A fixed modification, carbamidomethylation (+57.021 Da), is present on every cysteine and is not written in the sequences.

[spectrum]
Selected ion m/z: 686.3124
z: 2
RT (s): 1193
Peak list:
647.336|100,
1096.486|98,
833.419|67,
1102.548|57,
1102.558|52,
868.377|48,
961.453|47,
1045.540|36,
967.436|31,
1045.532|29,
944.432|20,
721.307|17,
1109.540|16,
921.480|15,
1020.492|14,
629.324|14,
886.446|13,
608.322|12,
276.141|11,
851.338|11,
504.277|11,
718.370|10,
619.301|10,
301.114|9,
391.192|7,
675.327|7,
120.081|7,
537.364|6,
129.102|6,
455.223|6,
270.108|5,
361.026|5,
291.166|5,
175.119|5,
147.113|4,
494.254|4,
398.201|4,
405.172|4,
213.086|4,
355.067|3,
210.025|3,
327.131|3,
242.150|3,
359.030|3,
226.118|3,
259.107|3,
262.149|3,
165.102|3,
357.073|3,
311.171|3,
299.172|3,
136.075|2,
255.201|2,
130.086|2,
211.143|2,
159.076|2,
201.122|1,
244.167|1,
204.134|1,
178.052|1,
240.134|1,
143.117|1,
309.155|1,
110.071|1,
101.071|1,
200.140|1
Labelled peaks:
175.119 y1 +R
262.149 y2 +S
391.192 y3 +E
721.307 y6 +SQD
868.377 y7 +F
967.436 y8 +V
1096.486 y9 +E
405.172 b3 +FQE
259.107 b2-17
101.071 imm Q
120.081 imm F
ID: FQEVFSQDESR - confident
PTMs: none; Matched intensity: 25%; Bond coverage: 7 of 10; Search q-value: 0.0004; Source protein: Protein ROOT HAIR DEFECTIVE 3 homolog (CHLRE_10g439600v5, A0A2K3DAF4); Protein positions: 555-565; Order not shown by the fragments: F1-Q2, S6-D8

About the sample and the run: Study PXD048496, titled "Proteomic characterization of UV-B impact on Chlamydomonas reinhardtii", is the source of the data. The origin of the sample is Chlamydomonas reinhardtii. Conditions of this sample: material: cells, membrane-enriched pellet; treatment: UV-B; time: 16 h; medium: High Salt Medium. Digestion enzyme: trypsin. Tandem mass spectra were obtained on Q Exactive HF.